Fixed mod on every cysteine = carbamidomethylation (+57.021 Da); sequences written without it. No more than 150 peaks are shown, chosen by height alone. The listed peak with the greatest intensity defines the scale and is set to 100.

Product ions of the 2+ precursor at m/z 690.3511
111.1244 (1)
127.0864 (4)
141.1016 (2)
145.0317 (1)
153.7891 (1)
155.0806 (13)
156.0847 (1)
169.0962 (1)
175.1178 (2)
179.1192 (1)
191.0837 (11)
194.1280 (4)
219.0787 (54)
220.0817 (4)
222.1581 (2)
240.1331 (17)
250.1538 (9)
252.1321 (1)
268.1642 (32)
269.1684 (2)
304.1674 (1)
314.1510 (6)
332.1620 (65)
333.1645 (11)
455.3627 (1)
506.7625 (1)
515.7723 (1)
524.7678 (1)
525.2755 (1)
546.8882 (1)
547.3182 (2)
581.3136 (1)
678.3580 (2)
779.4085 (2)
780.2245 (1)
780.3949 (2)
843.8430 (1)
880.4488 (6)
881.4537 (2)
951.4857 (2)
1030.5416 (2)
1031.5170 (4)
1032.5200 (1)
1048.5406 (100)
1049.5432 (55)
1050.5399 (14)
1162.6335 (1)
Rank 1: M[Oxidation]AIPATTMSLTAR 0.99
Elemental formula: C57H102N16O19S2
Precursor mass error: -5.2 ppm
Share of listed intensity explained: 89%
Cleavages seen: 8 of 12
Source protein: Transmembrane 4 L6 family member 20 (TM4SF20, Q53R12)
Location: 61-73
Organism: Homo sapiens
Neutral mass: 1378.688 Da
Stretches of unproven order: M1-A2, S9-A12
Explained peaks: 141.1016 internal PA-28, 155.0806 b2-64, 156.0847 b2-64 M+1, 169.0962 internal PA, 175.1178 y1, 191.0837 a2, 219.0787 b2, 220.0817 b2 M+1, 268.1642 b3-64, 269.1684 b3-64 M+1, 304.1674 a3, 314.1510 b3-18, 332.1620 b3, 333.1645 b3 M+1, 515.7723 y10-18^2, 524.7678 y10^2, 547.3182 y5, 581.3136 y11^2, 678.3580 y6, 779.4085 y7, 880.4488 y8, 881.4537 y8 M+1, 951.4857 y9, 1030.5416 y10-18, 1031.5170 y10-17, 1032.5200 y10-17 M+1, 1048.5406 y10, 1049.5432 y10 M+1, 1050.5399 y10 M+2

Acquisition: Sample: Homo sapiens. Which fragmentation method? HCD.